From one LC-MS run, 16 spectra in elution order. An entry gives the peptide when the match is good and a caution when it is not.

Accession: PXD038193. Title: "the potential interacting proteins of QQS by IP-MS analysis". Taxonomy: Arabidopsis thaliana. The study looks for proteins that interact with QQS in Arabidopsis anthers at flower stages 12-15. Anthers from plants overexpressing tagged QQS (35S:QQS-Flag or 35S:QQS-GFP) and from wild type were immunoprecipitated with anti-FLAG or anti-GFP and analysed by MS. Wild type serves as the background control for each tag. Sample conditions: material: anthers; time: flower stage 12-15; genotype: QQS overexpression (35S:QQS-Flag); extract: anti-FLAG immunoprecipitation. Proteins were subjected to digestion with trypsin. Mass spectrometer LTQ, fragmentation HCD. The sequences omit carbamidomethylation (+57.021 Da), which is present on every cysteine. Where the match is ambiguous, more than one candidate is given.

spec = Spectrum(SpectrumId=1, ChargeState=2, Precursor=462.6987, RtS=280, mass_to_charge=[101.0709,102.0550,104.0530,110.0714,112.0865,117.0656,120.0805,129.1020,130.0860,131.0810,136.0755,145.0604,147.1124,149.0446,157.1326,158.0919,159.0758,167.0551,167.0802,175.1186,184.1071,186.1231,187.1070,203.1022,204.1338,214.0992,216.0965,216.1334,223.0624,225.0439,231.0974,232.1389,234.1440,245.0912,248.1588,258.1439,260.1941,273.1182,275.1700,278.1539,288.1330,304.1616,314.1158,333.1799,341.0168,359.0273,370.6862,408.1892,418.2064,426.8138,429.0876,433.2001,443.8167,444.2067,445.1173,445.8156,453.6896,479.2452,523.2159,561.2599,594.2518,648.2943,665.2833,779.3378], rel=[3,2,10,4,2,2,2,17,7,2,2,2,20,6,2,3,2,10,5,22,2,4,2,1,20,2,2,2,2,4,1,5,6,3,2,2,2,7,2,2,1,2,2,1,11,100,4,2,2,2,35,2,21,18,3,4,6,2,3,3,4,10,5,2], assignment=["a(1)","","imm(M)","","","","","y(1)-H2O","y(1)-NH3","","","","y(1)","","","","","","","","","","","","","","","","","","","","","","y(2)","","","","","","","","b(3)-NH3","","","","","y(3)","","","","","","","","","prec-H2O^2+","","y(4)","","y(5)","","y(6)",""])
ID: QMAADCTK
Chance of being right: 90%
Runners-up: nothing close
Modified residues: only the fixed ones | Error: -1.3 ppm | Bond coverage: 6 of 7 | Measured neutral mass: 923.383 Da | Order not fixed by the main ion series: Q1-M2

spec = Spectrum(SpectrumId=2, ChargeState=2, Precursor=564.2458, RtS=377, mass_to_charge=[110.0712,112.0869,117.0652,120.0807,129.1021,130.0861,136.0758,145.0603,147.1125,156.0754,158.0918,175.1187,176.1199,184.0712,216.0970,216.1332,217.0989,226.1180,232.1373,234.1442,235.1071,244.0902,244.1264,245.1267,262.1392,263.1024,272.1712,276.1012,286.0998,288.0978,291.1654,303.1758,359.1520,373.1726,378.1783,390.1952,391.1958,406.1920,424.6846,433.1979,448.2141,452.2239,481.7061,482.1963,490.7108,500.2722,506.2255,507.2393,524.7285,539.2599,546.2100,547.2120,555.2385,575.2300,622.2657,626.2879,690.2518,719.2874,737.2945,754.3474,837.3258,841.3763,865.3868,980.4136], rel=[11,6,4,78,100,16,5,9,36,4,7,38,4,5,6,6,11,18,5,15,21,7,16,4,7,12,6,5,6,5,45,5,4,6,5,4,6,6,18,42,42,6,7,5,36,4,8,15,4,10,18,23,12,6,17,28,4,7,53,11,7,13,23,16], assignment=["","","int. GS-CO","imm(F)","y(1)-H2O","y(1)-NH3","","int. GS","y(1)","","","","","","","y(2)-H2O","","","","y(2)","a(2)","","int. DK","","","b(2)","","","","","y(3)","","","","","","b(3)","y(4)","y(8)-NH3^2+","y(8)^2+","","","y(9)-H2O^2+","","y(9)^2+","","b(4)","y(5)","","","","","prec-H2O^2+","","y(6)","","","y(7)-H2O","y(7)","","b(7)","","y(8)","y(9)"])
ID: FDKDDTDGSK
Chance of being right: 99%
Runners-up: nothing close
Modified residues: none | Error: -0.7 ppm | Bond coverage: 9 of 9 | Measured neutral mass: 1126.477 Da | Order not fixed by the main ion series: none

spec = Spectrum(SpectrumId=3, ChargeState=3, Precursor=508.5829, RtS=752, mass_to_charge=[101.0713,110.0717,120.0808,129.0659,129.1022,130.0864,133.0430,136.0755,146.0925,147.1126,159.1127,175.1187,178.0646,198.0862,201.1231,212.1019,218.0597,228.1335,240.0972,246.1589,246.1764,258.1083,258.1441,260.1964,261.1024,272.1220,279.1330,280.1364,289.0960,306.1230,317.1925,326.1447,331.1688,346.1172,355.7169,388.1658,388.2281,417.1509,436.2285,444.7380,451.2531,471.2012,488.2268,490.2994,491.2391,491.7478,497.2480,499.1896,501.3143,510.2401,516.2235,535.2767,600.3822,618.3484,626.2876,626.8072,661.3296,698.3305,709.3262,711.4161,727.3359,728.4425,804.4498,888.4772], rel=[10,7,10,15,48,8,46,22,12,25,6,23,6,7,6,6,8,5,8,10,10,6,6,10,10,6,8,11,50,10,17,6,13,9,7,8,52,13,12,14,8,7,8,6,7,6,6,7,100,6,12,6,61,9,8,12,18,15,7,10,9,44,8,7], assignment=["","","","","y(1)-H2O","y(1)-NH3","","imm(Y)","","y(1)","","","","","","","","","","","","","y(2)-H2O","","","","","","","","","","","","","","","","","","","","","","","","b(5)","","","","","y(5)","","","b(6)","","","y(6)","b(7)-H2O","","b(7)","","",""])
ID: RPGDAETVYASTEK
Chance of being right: 90%
Runners-up: nothing close
Modified residues: none | Error: +0.3 ppm | Bond coverage: 6 of 13 | Measured neutral mass: 1522.727 Da | Order not fixed by the main ion series: R1-A5, A10-E13
Likely co-fragmented peptide: AGCQVIAAAR, 2+, precursor 508.77. Ions: b(2) 129.0659, y(1) 175.1187, b(3) 289.0960, y(3) 317.1925, y(4) 388.2281, y(5) 501.3143, b(5) 516.2235, y(6) 600.3822, y(7) 728.4425

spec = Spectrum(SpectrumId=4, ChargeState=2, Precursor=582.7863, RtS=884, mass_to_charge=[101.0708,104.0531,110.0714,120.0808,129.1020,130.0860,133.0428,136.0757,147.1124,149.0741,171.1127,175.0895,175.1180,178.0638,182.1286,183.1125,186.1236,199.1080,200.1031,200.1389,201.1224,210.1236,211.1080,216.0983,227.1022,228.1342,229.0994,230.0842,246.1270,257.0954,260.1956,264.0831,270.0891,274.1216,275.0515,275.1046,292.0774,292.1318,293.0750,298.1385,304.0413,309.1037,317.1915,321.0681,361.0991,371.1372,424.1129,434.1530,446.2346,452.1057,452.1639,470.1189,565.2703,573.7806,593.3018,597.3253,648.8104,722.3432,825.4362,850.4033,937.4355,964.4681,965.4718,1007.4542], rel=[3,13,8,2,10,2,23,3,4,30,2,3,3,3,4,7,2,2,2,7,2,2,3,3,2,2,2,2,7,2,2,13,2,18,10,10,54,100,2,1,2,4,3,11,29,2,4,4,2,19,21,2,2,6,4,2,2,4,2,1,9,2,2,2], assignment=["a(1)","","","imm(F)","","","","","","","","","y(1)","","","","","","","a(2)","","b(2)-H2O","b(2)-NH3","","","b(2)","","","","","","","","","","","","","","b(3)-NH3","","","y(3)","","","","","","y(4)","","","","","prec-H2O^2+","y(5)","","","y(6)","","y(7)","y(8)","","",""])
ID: QVSQEFEAAR
Chance of being right: 90%
Runners-up: nothing close
Modified residues: none | Error: +0.8 ppm | Bond coverage: 7 of 9 | Measured neutral mass: 1163.558 Da | Order not fixed by the main ion series: Q1-V2

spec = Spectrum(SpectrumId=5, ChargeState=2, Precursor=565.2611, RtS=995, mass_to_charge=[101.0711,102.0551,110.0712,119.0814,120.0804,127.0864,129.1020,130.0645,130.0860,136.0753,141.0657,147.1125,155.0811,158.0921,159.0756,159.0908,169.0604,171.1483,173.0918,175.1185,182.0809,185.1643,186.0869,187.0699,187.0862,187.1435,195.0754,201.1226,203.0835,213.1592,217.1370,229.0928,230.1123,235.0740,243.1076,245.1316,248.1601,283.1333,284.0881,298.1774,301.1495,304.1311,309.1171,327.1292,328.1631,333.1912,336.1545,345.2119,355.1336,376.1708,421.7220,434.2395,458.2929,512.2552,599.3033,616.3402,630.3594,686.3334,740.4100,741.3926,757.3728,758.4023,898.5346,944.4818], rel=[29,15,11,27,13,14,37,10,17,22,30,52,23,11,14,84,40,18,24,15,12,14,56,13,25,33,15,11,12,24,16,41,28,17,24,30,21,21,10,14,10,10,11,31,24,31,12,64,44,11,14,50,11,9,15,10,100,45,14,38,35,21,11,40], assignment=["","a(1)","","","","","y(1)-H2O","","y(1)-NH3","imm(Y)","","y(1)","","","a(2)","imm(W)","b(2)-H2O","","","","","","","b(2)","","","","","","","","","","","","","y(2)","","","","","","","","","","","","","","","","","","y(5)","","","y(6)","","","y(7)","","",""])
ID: EGWASSTYTK
Chance of being right: 99%
Runners-up: nothing close
Modified residues: none | Error: -1.0 ppm | Bond coverage: 6 of 9 | Measured neutral mass: 1128.508 Da | Order not fixed by the main ion series: E1-G2, S6-Y8

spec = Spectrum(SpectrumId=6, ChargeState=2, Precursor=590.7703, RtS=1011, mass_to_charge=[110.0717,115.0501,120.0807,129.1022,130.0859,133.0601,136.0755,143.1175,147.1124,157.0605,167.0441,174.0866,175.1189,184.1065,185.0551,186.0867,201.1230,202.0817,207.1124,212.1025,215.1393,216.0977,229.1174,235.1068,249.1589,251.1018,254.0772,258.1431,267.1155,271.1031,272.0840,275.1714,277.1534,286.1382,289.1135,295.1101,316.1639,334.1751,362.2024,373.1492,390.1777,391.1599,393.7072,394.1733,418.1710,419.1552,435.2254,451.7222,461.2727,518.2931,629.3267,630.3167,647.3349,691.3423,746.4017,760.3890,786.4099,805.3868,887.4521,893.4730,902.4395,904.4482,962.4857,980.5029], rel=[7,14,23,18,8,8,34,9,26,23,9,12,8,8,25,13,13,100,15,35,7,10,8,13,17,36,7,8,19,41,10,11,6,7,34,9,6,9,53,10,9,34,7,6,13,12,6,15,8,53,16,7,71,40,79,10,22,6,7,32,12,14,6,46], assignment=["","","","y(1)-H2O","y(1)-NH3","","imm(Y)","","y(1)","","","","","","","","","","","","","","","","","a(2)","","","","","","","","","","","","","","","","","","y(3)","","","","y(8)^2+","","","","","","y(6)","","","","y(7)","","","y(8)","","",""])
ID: DYPNPSISCK
Chance of being right: 90%
Runners-up: nothing close
Modified residues: only the fixed ones | Error: +2.6 ppm | Bond coverage: 5 of 9 | Measured neutral mass: 1179.526 Da | Order not fixed by the main ion series: D1-Y2, P5-I7, S8-C9
Likely co-fragmented peptide: SNSFVEGVSQK, 2+, precursor 591.29. Ions: b(2) 202.0817, y(2) 275.1714, b(3) 289.1135, y(3) 362.2024, y(4) 461.2727, y(5) 518.2931, y(6) 647.3349, y(7) 746.4017, y(8) 893.4730, y(9) 980.5029

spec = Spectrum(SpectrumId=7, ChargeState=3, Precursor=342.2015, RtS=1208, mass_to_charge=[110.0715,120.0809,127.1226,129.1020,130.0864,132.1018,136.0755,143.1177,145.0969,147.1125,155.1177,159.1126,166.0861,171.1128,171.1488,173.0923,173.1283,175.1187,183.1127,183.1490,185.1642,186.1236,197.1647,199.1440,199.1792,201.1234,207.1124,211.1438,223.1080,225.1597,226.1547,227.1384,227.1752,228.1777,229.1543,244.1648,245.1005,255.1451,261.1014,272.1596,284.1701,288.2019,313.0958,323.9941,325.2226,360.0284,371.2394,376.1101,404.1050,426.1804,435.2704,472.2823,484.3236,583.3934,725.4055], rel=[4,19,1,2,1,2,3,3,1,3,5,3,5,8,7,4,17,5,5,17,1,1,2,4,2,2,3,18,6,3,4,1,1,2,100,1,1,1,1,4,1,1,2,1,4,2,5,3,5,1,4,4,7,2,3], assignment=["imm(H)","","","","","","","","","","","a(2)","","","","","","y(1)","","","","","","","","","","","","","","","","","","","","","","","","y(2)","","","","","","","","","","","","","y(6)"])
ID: VSISNVHIR
Chance of being right: 90%
Runners-up: nothing close
Modified residues: none | Error: +0.1 ppm | Bond coverage: 3 of 8 | Measured neutral mass: 1023.583 Da | Order not fixed by the main ion series: V1-I3, S4-H7

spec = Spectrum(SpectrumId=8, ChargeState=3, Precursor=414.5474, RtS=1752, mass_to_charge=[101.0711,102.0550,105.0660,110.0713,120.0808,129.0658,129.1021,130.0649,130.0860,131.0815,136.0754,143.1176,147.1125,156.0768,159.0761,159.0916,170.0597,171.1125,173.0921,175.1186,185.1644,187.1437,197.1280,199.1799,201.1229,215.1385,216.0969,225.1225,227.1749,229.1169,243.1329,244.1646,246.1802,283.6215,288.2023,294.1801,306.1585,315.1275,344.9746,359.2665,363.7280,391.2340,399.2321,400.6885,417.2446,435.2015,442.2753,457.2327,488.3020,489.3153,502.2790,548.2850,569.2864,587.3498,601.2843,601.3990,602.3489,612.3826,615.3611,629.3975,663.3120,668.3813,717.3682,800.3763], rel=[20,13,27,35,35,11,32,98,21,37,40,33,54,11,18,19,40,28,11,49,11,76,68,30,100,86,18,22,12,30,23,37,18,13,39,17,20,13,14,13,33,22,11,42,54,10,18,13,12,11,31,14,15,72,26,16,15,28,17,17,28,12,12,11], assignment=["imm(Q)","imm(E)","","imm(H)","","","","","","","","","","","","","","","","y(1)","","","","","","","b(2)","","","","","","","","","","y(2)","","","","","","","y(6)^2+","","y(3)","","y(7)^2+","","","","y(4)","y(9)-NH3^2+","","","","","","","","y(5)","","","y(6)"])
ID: SQLLHDIEMR
Chance of being right: 90%
Runners-up: nothing close
Modified residues: none | Error: -2.4 ppm | Bond coverage: 8 of 9 | Measured neutral mass: 1240.620 Da | Order not fixed by the main ion series: S1-Q2

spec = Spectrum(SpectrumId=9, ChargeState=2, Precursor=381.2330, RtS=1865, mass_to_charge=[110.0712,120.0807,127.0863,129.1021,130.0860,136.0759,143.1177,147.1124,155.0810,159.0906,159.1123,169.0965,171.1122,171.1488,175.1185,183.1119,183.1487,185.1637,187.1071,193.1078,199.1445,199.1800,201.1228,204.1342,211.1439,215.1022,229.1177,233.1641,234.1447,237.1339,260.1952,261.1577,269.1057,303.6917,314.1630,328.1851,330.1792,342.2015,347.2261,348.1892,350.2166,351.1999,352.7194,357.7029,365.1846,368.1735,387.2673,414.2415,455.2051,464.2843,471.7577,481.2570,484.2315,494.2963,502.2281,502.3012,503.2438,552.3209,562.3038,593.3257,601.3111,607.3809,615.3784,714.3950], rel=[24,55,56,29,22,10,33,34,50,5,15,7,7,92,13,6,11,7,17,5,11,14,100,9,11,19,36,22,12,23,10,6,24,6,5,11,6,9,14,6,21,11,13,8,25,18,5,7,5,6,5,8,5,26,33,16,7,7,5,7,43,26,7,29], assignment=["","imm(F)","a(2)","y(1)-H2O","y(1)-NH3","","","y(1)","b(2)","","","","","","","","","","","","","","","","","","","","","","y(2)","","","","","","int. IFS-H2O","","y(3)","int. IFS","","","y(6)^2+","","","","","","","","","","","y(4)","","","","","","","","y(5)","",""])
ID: GPIFSLK
Chance of being right: 99%
Runners-up: nothing close
Modified residues: none | Error: +4.1 ppm | Bond coverage: 6 of 6 | Measured neutral mass: 760.451 Da | Order not fixed by the main ion series: none

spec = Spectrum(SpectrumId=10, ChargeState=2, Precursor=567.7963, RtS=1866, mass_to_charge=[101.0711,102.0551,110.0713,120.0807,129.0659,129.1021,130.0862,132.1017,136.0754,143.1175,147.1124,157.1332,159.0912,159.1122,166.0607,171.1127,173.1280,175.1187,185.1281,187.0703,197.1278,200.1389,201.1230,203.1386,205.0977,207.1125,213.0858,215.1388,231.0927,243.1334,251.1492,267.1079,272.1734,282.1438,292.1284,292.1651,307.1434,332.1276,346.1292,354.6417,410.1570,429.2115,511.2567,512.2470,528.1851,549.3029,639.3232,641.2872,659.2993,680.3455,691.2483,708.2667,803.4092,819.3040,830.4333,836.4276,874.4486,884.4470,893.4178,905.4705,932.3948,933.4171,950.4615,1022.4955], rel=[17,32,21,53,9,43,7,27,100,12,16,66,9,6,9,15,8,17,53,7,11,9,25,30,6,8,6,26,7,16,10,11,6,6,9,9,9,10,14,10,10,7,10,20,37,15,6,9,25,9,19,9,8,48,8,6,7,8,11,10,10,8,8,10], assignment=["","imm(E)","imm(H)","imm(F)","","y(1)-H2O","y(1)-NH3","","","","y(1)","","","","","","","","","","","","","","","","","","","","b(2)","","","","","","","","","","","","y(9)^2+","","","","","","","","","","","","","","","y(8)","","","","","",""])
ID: IHELGFGSFK
Chance of being right: 90%
Runners-up: nothing close
Modified residues: none | Error: -7.8 ppm | Bond coverage: 3 of 9 | Measured neutral mass: 1133.578 Da | Order not fixed by the main ion series: E3-F9

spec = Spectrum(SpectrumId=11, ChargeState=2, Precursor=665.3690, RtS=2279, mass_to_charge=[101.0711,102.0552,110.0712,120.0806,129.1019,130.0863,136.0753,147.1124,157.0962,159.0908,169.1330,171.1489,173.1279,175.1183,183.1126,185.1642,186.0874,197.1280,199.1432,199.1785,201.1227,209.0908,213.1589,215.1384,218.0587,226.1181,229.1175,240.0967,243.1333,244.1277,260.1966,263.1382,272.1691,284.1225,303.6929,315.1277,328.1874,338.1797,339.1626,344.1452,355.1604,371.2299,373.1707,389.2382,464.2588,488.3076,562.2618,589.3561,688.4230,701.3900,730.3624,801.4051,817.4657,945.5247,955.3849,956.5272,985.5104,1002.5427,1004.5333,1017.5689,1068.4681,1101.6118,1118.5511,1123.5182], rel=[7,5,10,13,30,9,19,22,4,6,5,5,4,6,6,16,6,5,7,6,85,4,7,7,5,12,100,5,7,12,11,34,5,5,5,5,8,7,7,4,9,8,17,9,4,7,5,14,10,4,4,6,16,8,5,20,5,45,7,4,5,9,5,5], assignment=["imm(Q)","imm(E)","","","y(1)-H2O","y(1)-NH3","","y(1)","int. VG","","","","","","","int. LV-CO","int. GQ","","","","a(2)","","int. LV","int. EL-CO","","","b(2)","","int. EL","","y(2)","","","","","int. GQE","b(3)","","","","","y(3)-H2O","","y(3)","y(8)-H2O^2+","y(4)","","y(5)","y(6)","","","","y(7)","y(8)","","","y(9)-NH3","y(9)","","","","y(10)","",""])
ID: DLVGQEVTVELK
Chance of being right: 99%
Runners-up: nothing close
Modified residues: none | Error: +3.5 ppm | Bond coverage: 10 of 11 | Measured neutral mass: 1328.723 Da | Order not fixed by the main ion series: D1-L2

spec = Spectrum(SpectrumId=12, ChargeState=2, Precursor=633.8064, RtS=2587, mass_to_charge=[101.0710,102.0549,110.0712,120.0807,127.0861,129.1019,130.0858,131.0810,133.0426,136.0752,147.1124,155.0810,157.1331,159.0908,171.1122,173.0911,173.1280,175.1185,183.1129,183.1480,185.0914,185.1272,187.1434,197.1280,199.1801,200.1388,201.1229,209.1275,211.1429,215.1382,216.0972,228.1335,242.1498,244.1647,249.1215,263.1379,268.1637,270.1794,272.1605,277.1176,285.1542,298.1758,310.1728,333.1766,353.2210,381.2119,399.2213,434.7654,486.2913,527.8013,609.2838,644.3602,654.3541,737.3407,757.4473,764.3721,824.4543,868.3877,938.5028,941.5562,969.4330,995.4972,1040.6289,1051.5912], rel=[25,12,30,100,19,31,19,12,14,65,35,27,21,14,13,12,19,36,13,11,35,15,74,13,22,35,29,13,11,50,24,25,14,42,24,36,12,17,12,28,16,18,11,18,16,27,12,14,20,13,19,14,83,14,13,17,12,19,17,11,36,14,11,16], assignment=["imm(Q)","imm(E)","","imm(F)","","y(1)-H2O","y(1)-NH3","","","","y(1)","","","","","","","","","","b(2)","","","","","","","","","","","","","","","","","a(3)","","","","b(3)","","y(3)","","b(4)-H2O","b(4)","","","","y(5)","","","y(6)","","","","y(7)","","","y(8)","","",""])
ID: [Acetyl]-AALTMQFEGEK
Chance of being right: 99%
Runners-up: nothing close
Modified residues: acetylation on the N-terminus | Error: +1.6 ppm | Bond coverage: 7 of 10 | Measured neutral mass: 1265.598 Da | Order not fixed by the main ion series: A1-A2, F7-E8, G9-E10

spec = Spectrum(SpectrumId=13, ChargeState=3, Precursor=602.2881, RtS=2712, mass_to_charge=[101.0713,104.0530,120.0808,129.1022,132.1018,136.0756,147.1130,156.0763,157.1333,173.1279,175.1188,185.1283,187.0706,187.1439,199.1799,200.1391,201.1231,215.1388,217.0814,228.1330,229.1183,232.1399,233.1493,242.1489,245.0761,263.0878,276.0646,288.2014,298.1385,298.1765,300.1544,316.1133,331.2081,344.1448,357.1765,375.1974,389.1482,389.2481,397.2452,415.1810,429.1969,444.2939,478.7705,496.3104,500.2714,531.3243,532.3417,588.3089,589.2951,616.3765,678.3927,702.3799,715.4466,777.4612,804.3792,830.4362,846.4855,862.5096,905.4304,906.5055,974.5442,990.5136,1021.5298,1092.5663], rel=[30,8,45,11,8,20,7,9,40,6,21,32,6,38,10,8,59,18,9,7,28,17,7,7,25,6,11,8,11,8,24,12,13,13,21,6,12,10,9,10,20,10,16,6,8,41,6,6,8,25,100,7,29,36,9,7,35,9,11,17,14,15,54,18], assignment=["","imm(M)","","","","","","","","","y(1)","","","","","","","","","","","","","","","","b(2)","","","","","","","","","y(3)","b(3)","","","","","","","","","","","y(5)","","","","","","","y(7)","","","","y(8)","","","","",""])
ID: DCLLPMGITSENVAER
Chance of being right: 90%
Runners-up: nothing close
Modified residues: only the fixed ones | Error: -3.9 ppm | Bond coverage: 7 of 15 | Measured neutral mass: 1803.842 Da | Order not fixed by the main ion series: D1-C2, L4-I8, S10-E11, N12-V13, A14-E15

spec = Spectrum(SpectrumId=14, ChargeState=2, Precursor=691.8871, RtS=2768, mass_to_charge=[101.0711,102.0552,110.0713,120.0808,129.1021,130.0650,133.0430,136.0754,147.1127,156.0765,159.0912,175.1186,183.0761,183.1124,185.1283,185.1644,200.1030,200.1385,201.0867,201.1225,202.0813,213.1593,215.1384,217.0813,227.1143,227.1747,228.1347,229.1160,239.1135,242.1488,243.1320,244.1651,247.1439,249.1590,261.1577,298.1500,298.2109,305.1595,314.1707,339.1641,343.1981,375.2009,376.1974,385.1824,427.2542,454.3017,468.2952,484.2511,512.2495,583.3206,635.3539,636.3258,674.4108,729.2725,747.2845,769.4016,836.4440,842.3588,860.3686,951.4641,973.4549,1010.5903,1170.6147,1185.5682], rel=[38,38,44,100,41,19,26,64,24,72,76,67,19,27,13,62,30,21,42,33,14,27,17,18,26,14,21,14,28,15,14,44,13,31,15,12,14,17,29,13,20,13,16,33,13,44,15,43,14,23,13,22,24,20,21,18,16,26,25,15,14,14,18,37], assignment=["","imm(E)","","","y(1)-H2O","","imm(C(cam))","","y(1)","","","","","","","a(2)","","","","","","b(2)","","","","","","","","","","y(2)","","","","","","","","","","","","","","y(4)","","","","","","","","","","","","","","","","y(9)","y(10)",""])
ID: LVCSELNIPLPK
Chance of being right: 90%
Runners-up: nothing close
Modified residues: only the fixed ones | Error: -3.1 ppm | Bond coverage: 5 of 11 | Measured neutral mass: 1381.760 Da | Order not fixed by the main ion series: L1-V2, S4-I8, P9-L10

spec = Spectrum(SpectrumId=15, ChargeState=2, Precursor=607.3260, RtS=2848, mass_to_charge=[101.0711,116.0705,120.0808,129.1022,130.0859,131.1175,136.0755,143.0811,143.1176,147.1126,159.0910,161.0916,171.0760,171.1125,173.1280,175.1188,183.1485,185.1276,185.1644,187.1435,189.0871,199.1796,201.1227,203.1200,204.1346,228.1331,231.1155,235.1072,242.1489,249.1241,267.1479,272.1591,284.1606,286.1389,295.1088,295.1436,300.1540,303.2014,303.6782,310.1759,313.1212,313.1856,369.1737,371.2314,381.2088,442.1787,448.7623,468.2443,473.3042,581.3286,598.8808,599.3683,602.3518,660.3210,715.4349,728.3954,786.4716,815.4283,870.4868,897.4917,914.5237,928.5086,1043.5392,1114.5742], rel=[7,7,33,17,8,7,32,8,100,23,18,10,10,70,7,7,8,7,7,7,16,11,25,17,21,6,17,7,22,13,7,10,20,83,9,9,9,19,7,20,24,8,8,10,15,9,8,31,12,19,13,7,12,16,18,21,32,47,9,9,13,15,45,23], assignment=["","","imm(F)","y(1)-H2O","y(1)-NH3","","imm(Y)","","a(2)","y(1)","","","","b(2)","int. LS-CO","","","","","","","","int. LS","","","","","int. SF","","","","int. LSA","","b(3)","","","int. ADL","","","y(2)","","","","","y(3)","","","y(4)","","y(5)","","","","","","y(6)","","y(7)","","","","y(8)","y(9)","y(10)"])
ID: VADLSFLSAYK
Chance of being right: 70%
Runners-up: VADISFLSAYK 30%
The I/L forms fit the peaks equally well.
Measured neutral mass: 1212.637 Da

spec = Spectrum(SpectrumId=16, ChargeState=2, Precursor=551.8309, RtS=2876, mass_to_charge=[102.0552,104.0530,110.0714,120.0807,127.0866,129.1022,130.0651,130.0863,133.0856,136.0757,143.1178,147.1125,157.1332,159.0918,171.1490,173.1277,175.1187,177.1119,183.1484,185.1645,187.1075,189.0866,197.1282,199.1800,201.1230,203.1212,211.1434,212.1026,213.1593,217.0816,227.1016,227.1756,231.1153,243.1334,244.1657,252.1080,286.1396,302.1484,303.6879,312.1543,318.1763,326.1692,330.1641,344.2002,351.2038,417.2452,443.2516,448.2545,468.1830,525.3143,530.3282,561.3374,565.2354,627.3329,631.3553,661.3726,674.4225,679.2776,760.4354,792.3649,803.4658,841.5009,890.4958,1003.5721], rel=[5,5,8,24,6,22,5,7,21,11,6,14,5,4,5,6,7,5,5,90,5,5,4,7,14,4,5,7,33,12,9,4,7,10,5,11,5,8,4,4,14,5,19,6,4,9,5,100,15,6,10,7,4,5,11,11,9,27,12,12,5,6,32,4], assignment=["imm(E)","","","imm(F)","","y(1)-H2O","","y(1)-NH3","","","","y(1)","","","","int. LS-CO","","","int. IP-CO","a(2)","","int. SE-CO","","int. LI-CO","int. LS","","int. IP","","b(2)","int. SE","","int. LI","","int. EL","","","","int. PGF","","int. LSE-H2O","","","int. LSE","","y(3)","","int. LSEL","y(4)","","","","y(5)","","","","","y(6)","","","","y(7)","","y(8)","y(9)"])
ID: VLSELIPGFK
Chance of being right: 99%
Runners-up: nothing close
Modified residues: none | Error: +3.5 ppm | Bond coverage: 8 of 9 | Measured neutral mass: 1101.647 Da | Order not fixed by the main ion series: G8-F9
Likely co-fragmented peptide: NHTDPNIVVMLVGNK, 3+, precursor 550.96. Ions: b(2) 252.1080, y(3) 318.1763, y(4) 417.2452, b(4) 468.1830, y(5) 530.3282, b(5) 565.2354, y(6) 661.3726, b(6) 679.2776, y(7) 760.4354, b(7) 792.3649